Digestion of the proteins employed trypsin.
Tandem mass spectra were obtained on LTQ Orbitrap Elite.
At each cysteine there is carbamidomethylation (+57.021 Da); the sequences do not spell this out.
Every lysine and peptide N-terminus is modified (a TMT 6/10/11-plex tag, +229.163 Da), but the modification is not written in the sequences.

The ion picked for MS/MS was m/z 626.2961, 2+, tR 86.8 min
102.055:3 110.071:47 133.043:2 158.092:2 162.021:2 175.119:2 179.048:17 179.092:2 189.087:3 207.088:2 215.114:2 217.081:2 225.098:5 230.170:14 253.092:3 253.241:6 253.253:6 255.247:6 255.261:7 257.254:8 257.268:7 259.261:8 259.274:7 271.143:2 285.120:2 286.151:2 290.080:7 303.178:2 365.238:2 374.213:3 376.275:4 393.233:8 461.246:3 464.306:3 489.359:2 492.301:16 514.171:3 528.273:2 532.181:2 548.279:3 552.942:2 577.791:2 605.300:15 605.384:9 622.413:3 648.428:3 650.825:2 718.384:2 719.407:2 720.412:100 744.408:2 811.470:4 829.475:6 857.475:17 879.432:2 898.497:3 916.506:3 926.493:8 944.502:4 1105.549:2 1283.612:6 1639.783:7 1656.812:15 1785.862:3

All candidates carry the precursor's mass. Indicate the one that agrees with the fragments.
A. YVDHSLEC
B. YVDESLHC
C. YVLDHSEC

Chosen: C (YVLDHSEC). b and y ions matched: 4 for A, 3 for B and 8 for C.

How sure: very high
Assignments: 102.06 Imm-E, 110.07 Imm-H, 133.04 Imm-C(cam), 179.05 y1, 189.09 internal SE-CO, 207.09 internal HS-H2O, 217.08 internal SE, 225.10 internal HS, 230.17 cleaved tag, 253.09 internal DH, 290.08 y2-H2O, 365.24 a1, 393.23 b1, 464.31 a2, 492.30 b2, 514.17 y4-H2O, 528.27 b7-H2O 2+, 532.18 y4, 605.38 b3, 720.41 b4, 829.48 a5, 857.48 b5, 916.51 a6, 926.49 b6-H2O, 944.50 b6